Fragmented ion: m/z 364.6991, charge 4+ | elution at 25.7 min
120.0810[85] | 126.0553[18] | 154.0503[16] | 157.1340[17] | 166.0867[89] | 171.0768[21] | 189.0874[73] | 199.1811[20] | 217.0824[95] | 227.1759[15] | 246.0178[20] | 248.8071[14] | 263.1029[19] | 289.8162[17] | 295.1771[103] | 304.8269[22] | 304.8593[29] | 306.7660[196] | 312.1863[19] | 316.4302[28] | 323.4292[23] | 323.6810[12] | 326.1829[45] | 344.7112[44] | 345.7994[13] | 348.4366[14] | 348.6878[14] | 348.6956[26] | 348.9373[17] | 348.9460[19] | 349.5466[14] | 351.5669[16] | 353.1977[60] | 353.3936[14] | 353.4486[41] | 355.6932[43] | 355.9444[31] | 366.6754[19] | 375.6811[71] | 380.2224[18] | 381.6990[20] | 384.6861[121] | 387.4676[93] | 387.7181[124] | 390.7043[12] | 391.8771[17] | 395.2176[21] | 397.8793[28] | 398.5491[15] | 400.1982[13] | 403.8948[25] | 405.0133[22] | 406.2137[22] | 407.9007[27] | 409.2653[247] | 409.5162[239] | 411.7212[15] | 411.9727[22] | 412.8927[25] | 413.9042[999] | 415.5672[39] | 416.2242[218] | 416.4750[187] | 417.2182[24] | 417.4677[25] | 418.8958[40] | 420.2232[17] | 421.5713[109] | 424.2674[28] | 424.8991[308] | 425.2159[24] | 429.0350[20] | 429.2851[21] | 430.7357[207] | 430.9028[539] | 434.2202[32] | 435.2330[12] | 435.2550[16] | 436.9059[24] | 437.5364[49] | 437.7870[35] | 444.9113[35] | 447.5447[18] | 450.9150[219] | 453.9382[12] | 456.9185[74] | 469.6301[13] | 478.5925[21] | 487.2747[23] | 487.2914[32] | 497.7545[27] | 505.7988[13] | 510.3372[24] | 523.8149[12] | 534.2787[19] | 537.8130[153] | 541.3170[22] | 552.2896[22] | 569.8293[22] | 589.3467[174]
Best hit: SETGAGKHVPRAVF, 99%
Mods: none; Theoretical neutral mass: 1454.7630 Da; Precursor error: +2.9 ppm; Share of listed intensity explained: 42%; Precursor neutral mass: 1454.767 Da; Order not shown by the fragments: G6-H8, P10-A12
Assignments: {"120.0810": "imm F", "166.0867": "y1", "189.0874": "a2", "217.0824": "b2", "289.8162": "b9 3+", "295.1771": "y5 2+", "344.7112": "y6 2+", "375.6811": "b8-H2O 2+", "380.2224": "y11 3+", "384.6861": "b8 2+", "397.8793": "b12 3+", "413.9042": "y12 3+", "424.2674": "internal VPRA", "425.2159": "b9-H2O 2+", "430.9028": "b13 3+", "434.2202": "b9 2+", "456.9185": "y13 3+", "505.7988": "y9 2+", "541.3170": "y10 2+", "552.2896": "b11-NH3 2+", "569.8293": "y11 2+", "589.3467": "y5"}

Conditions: Sample organism: Homo sapiens. Experimental condition: material: CUSA fluid from 5-ALA negative periphery; clinical group: newly diagnosed glioblastoma; extract: <10 kDa filtrate, intact peptides (FASP); pooling: pooled across patients. No protease was added before measurement. Instrument of acquisition: LTQ Orbitrap Elite.